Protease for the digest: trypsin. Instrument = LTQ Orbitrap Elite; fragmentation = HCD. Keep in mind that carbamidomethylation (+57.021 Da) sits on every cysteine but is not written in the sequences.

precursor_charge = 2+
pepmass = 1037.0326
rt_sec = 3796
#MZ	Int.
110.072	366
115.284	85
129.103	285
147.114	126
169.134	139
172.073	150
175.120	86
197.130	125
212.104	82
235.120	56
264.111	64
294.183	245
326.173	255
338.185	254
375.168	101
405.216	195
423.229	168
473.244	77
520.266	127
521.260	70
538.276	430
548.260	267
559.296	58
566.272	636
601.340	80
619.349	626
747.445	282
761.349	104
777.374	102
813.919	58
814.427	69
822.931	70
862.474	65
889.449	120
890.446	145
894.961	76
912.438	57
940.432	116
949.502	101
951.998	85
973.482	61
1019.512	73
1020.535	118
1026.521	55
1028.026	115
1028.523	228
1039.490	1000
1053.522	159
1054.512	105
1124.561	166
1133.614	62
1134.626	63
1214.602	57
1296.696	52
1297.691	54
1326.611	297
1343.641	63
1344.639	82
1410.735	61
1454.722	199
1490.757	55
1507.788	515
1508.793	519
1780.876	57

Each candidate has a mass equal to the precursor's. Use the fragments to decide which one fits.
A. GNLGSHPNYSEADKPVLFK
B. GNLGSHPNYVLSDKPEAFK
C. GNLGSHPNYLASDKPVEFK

Option: C; peptide: GNLGSHPNYLASDKPVEFK. Matching b and y ions: 13 for A, 14 for B and 23 for C.

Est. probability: 99%
Fragment annotation: 110.072 imm. H, 129.103 y1-H2O, 147.114 y1, 169.134 internal PV-CO, 172.073 b2, 197.130 internal PV, 212.104 internal PN, 235.120 internal HP, 294.183 y2, 326.173 internal PVE, 375.168 internal PNY, 405.216 y3-H2O, 423.229 y3, 473.244 internal PVEF, 538.276 a6, 548.260 b6-H2O, 566.272 b6, 601.340 y5-H2O, 619.349 y5, 747.445 y6, 777.374 b8, 813.919 y14-H2O++, 814.427 y14-NH3++, 822.931 y14++, 862.474 y7, 890.446 b17++, 894.961 y16++, 912.438 a9, 940.432 b9, 949.502 y8, 1020.535 y9, 1028.026 p-H2O++, 1028.523 p-NH3++, 1053.522 b10, 1124.561 b11, 1133.614 y10, 1134.626 y10 iso1, 1296.696 y11, 1297.691 y11 iso1, 1326.611 b13, 1410.735 y12, 1454.722 b14, 1490.757 y13-NH3, 1507.788 y13, 1508.793 y13 iso1